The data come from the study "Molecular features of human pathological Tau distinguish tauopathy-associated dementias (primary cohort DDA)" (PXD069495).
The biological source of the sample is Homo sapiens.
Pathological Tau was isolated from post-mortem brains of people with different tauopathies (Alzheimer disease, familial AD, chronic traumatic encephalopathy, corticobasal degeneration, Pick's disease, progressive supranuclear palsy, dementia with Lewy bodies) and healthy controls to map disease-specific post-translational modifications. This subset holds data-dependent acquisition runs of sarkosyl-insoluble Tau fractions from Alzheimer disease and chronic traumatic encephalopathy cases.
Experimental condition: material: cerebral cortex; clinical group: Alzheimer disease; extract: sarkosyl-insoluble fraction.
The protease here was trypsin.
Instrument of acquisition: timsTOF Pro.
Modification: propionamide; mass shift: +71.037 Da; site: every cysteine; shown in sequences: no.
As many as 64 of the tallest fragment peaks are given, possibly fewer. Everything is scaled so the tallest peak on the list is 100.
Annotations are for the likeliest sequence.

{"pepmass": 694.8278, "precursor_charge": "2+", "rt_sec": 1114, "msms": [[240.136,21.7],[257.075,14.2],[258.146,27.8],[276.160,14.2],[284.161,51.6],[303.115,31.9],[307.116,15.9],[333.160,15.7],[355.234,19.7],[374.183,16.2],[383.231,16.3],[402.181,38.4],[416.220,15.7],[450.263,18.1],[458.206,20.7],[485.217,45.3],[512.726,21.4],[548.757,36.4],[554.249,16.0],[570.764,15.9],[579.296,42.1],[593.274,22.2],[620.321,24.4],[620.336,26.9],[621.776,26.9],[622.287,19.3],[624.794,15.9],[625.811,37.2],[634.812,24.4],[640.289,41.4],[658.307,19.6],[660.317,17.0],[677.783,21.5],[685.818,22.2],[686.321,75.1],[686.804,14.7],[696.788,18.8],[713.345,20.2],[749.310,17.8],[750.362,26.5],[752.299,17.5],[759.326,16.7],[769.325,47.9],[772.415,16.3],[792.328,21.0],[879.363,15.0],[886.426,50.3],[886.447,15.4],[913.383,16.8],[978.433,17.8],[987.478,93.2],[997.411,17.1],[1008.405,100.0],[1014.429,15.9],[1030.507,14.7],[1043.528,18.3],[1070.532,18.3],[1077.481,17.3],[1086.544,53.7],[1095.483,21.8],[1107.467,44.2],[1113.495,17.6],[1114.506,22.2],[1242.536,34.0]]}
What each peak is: y2+ +EK 276.160; y6+ 620.321; y8+ +HE 886.426; y9+ +T 987.478; y10+ +V 1086.544; b2+ +CQ 303.115; b3+ +V 402.181; b5+ +TH 640.289; b6+ +E 769.325; b8+ +GS 913.383; b9+ +T 1014.429; b10+ +V 1113.495; b11+ +E 1242.536; b11++ 621.776; y2-H2O+ 258.146; b4-H2O+ 485.217; b5-H2O+ 622.287; b6-NH3+ 752.299; b9-NH3+ 997.411; b10-H2O+ 1095.483; a3+ 374.183; p-H2O++ 685.818; p-NH3++ 686.321; b10+ M+1 1114.506
Proposed sequence: CQVTHEGSTVEK, 0.99
Mods: only the fixed ones
Elemental formula: C56H93N17O22S
Precursor mass error: +0.6 ppm
Backbone bonds with an ion: 9 of 11
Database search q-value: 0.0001
Neutral mass: 1387.641 Da
Peptide ends: one end was not made by the enzyme